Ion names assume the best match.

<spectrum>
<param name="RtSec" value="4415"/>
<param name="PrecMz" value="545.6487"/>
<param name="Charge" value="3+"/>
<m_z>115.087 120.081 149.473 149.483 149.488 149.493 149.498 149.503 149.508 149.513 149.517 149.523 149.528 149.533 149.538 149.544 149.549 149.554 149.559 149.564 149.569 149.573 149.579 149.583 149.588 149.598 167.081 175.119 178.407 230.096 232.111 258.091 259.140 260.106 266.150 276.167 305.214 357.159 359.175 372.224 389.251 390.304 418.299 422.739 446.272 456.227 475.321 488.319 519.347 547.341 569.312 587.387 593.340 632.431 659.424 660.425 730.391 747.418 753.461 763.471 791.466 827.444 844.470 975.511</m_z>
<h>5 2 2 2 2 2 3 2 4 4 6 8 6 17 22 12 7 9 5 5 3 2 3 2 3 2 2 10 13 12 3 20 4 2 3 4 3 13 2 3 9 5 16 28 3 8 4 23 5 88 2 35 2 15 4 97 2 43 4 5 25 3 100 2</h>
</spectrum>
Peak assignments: {"175.119": "y1 +R", "276.167": "y2 +T", "389.251": "y3 +L", "488.319": "y4 +V", "587.387": "y5 +V", "747.418": "y6 +C[+57.0215]", "844.470": "y7 +P", "422.739": "y7++", "975.511": "y8 +M", "418.299": "b1 +[+304.2071]-L", "547.341": "b2 +E", "660.425": "b3 +L", "791.466": "b4 +M", "259.140": "y2-NH3", "372.224": "y3-NH3", "730.391": "y6-NH3", "827.444": "y7-NH3", "390.304": "a1", "519.347": "a2", "632.431": "a3", "763.471": "a4", "230.096": "int PC[+57.0215]-CO", "232.111": "int C[+57.0215]V-CO", "258.091": "int PC[+57.0215]", "260.106": "int C[+57.0215]V", "357.159": "int PC[+57.0215]V", "359.175": "int C[+57.0215]VV", "456.227": "int PC[+57.0215]VV", "569.312": "int PC[+57.0215]VVL", "305.214": "whole tag"}
Peptide call: [+304.2071]-LELMPC[+57.0215]VVLTR
How sure: 99%
Runners-up: none
Modifications: a TMTpro tag on the N-terminus and carbamidomethylation on C6
Calculated mass: 1633.9220 Da
Mass error: +1.4 ppm
Intensity explained: 77%
Bond coverage: 10 of 10
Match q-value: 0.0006
Protein: Msx2-interacting protein (SPEN, Q96T58)
Order not shown by the fragments: none

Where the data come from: The sample derives from Homo sapiens. Digestion protease: trypsin. Instrument used: Orbitrap Fusion Lumos. Fragmentation used: HCD.